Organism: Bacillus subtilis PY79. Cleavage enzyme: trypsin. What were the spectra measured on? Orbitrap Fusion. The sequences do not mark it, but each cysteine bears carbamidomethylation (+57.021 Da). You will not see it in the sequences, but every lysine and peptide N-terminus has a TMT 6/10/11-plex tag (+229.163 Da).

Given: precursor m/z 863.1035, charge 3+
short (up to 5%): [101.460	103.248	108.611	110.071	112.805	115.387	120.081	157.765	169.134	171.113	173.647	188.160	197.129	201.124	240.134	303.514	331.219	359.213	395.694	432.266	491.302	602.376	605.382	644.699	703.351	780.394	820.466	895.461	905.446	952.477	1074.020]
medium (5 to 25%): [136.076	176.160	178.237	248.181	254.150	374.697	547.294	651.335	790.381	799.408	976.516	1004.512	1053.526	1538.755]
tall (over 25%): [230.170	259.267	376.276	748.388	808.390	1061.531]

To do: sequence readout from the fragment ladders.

Given a precursor m/z of 863.1035 and a charge of 3+, the neutral mass equals 2586.289 Da.

From the C-terminus, the y series, with water plus one proton (19.018) as its origin:
y1 376.276: +357.258 = K(+229.16)
y2 491.302: +115.026 = D
y3 651.335: +160.033 = C(+57.02)
y4 748.388: +97.053 = P
y5 895.461: +147.073 = F
y6 952.477: +57.016 = G
y7 1053.526: +101.049 = T
Subtracting the last y ion from MH+: 1533.77 = an unread stretch

b fragments, read from the N-terminus, starting with one proton (1.007):
b1 331.219: +330.212 = T with the terminal +229.16
b2 432.266: +101.047 = T
b3 547.294: +115.028 = maybe D
b ion 808.390: +261.096 = a gap that could be C(+57.02) + T, or F + N, or M(+15.99) + N
b ion 905.446: +97.056 = P
b ion 1004.512: +99.066 = V
b ion 1061.531: +57.019 = G

Between the cleavages of b 1061.531 and y 1053.526, by the precursor mass: 473.25 = an unread stretch

So far the sequence reads TT<gap 115.028><gap 261.096>PVG<gap 473.25>TGFPCDK, with masses in place of the unread parts.

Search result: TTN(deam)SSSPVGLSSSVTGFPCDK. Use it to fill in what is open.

Gap 115.028 -> N(deam) (115.027)
Gap 261.096 -> SSS (261.096)
Gap 473.25 -> LSSSV (473.249)
Calculated mass 2586.289 Da; observed 2586.289 Da.

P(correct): 99%
Peak assignments:
m/z 376.276: y1+
m/z 491.302: y2+
m/z 651.335: y3+
m/z 748.388: y4+
m/z 374.697: y4++
m/z 895.461: y5+
m/z 952.477: y6+
m/z 1053.526: y7+
m/z 331.219: b1+
m/z 432.266: b2+
m/z 547.294: b3+
m/z 808.390: b6+
m/z 905.446: b7+
m/z 1004.512: b8+
m/z 1061.531: b9+
m/z 703.351: b5-H2O+
m/z 790.381: b6-H2O+
m/z 780.394: a6+
m/z 976.516: a8+
m/z 169.134: internal PV-CO
m/z 171.113: internal GL
m/z 197.129: internal PV
m/z 201.124: internal LS
m/z 254.150: internal PVG
m/z 120.081: immonium F
m/z 230.170: intact tag